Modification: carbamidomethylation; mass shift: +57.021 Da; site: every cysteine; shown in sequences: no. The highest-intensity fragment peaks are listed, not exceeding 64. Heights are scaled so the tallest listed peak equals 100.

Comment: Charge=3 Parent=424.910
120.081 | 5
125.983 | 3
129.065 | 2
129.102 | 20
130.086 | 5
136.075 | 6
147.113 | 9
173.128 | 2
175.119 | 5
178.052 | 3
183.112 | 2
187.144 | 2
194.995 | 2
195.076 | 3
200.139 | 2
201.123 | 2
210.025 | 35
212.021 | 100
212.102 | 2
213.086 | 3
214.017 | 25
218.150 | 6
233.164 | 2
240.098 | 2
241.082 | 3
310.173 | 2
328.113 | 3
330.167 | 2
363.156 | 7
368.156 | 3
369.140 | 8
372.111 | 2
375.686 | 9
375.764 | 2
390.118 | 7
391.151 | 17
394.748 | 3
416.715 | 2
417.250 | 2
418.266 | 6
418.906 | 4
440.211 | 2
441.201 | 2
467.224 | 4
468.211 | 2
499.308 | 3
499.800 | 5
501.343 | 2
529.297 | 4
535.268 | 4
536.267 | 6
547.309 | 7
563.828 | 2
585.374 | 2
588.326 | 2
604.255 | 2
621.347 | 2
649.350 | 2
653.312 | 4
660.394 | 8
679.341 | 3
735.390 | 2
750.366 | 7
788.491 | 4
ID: QEQVKIESLAK (99%)
Monoisotopic mass: 1271.7085 Da
Matched intensity: 28%
Bonds covered: 6 of 10
Order taken from the database: Q1-V4, S8-L9
Peak assignments:
y1-H2O+ 129.102
y1-NH3+ 130.086
y1+ 147.113
y2-H2O+ 200.139
y2-NH3+ 201.123
y2+ 218.150
b2-H2O+ 240.098
b2-NH3+ 241.082
int(IES) 330.167
b3-H2O+ 368.156
b3-NH3+ 369.140
y7++ 394.748
y4+ 418.266
parent-H2O+++ 418.906
b4-H2O+ 467.224
b4-NH3+ 468.211
y9-H2O++ 499.308
y9-NH3++ 499.800
y5-H2O+ 529.297
y5+ 547.309
y10-H2O++ 563.828
y6+ 660.394
y7+ 788.491

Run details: Taxonomy: Homo sapiens. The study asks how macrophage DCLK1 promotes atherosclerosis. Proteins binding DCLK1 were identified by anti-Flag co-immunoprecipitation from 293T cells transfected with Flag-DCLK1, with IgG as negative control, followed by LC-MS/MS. Sample details: strain: HEK293T; material: cell lysate immunoprecipitate; genotype: Flag-DCLK1 overexpression; extract: co-immunoprecipitation. The sample was digested using trypsin. Instrument = Q Exactive Plus; fragmentation = HCD.